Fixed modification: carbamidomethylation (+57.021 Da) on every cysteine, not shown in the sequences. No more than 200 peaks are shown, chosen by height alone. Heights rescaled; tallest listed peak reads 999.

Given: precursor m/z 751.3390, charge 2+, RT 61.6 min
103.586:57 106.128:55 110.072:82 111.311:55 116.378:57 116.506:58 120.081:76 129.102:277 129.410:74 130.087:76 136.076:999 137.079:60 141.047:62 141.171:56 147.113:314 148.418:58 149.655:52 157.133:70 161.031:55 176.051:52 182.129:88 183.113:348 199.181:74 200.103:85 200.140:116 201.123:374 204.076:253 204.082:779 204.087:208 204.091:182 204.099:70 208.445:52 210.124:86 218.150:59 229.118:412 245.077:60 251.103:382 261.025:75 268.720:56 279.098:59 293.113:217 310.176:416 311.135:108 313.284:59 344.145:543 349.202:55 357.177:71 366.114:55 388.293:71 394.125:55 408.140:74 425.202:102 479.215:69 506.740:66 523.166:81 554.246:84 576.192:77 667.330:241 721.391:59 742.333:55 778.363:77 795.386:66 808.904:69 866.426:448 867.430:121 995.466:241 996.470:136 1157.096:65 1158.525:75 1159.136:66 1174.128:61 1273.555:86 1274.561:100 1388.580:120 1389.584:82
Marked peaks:
147.113  y1
310.176  y2
425.202  y3
554.246  y4
667.330  y5
795.386  y6
866.426  y7
995.466  y8
1158.525  y9
1273.555  y10
1388.580  y11
229.118  b2
344.145  b3
129.102  y1-H2O
130.087  y1-NH3
778.363  y6-NH3
201.123  a2
742.333  precursor-H2O 2+
200.103  int(AQ)
245.077  int(ED)
251.103  int(DY-CO)
279.098  int(DY)
293.113  int(YE)
394.125  int(DDY)
408.140  int(DYE)
523.166  int(DDYE)
136.076  imm. Y
137.079  imm. Y isotope
867.430  y7 isotope
996.470  y8 isotope
1274.561  y10 isotope
1389.584  y11 isotope
Ranking:
1. IDDYEAQLEDYK (0.99)
Calculated mass: 1500.6620 Da
Neutral mass: 1500.663 Da
Stretches of unproven order: none

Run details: Peptides were produced with trypsin as the protease. Data were collected on Q Exactive.